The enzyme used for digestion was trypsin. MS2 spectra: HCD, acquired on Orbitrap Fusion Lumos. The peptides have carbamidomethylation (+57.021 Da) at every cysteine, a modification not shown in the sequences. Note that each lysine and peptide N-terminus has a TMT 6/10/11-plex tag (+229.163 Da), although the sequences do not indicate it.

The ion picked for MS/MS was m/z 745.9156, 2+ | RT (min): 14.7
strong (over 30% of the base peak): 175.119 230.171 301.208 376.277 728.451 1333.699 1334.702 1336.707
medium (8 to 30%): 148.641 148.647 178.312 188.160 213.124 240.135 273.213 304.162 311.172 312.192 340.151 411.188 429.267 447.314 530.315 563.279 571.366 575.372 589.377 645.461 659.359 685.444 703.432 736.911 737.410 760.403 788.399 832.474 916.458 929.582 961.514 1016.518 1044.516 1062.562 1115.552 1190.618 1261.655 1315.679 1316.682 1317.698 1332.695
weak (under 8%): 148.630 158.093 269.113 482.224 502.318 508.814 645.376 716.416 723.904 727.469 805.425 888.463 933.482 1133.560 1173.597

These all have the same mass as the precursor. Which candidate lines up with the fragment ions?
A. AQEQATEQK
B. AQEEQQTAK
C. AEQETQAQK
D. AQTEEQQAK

AQTEEQQAK (D). Series b and y, matched ions: 6 for A, 8 for B, 8 for C and 16 for D.

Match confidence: 99%
Fragment annotation: 376.277 y1, 447.314 y2, 575.372 y3, 703.432 y4, 832.474 y5, 961.514 y6, 1062.562 y7, 1190.618 y8, 301.208 b1, 429.267 b2, 530.315 b3, 659.359 b4, 788.399 b5, 916.458 b6, 1044.516 b7, 1115.552 b8, 1173.597 y8-NH3, 273.213 a1, 502.318 a3, 760.403 a5, 888.463 a6, 1016.518 a7, 736.911 p-H2O²⁺, 230.171 whole tag